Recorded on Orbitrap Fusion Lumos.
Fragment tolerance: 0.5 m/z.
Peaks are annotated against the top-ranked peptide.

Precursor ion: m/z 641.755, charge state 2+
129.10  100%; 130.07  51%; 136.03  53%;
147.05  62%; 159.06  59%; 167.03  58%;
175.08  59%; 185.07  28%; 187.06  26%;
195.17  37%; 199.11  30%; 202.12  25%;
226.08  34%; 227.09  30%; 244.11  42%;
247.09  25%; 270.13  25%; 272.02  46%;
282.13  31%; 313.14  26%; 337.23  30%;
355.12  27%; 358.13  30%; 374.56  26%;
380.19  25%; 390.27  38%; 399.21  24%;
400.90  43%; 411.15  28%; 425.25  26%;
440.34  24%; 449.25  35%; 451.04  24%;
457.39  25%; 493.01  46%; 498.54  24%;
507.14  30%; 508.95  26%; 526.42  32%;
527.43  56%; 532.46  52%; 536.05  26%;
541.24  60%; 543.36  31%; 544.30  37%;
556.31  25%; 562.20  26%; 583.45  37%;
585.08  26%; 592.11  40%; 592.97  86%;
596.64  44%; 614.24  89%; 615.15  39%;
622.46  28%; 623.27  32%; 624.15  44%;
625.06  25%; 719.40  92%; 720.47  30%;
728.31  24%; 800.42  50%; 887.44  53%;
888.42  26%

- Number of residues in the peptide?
  Peptide length = 10 residues.

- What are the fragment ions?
  - 175.08: y1 +R
- 390.27: y3 +QS
- 527.43: y4 +H
- 614.24: y5 +S
- 800.42: y6 +W
- 400.90: y6²⁺
- 887.44: y7 +S
- 493.01: y8²⁺ +P
- 728.31: a6
- 592.97: p-H3PO4²⁺
- 159.06: immonium W
- 615.15: y5 M+1
- 888.42: y7 M+1

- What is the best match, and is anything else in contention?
  MS(ph)PSWSHQSR
Reliability: 98%
Lower-ranked matches: nothing close

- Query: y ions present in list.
  y1, y3, y4, y5, y6, y7 and y8.

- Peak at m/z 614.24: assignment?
  What appears at m/z 614.24 is y5, namely the last 5 residues (SHQSR), charge 1+.

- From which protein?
  Radial spoke head protein 4 homolog A (Rsph4a, Q8BYM7), residues 56 to 65.